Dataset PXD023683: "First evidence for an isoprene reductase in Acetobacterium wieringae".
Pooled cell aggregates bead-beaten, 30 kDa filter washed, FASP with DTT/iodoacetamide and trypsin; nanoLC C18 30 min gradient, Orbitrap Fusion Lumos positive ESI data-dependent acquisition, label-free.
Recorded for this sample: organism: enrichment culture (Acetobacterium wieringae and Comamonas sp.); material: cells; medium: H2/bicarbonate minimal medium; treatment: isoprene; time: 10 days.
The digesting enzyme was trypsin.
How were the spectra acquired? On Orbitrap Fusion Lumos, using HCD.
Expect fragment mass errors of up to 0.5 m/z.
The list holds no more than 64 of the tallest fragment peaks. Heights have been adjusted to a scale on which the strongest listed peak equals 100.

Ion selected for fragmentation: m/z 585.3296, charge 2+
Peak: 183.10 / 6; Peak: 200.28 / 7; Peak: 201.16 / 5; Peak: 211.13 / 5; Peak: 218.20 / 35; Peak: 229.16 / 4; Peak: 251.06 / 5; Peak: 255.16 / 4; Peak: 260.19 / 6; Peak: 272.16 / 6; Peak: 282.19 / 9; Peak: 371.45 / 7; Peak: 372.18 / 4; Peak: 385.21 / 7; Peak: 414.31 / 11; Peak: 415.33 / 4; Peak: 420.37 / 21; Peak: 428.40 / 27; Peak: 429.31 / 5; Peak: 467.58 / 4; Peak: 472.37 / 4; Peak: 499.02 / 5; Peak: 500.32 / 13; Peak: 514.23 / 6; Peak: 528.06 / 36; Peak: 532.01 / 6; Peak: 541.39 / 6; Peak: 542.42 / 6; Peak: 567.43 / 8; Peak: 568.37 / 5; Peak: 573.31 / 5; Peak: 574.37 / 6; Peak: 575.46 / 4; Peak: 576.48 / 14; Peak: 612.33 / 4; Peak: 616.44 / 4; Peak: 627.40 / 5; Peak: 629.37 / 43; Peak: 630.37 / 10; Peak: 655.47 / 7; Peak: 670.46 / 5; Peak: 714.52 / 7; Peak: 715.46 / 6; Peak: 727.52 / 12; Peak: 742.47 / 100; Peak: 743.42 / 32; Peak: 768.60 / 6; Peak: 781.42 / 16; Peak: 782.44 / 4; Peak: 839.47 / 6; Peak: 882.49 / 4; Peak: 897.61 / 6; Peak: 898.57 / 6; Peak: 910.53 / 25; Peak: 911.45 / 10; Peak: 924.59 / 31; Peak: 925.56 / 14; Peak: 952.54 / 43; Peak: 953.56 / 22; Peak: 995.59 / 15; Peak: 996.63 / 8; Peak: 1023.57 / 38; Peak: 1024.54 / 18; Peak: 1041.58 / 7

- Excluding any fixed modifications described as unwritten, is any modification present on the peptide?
  No.

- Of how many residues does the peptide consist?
  Residues: 10.

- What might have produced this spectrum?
  DRIDEIPIAK
Confidence: very strong, 99%

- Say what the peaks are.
  200.28 is y2-H2O, 218.20 is y2, 255.16 is b2-NH3, 272.16 is b2, 385.21 is b3, 420.37 is b7^2+, 428.40 is y4, 429.31 is y4 iso1, 472.37 is a4, 500.32 is b4, 528.06 is y9^2+, 541.39 is y5, 576.48 is precursor-H2O^2+, 612.33 is b5-NH3, 629.37 is b5, 630.37 is b5 iso1, 670.46 is y6, 742.47 is b6, 743.42 is b6 iso1, 839.47 is b7, 924.59 is a8, 952.54 is b8, 953.56 is b8 iso1, 995.59 is a9, 1023.57 is b9, 1024.54 is b9 iso1

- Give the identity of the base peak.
  The ion b6 gives the peak at m/z 742.47; it corresponds to the first 6 residues (DRIDEI), charge 1+.

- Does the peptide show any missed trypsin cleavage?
  1: after R2.

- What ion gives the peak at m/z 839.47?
  m/z 839.47 represents b7, namely the first 7 residues (DRIDEIP), charge 1+.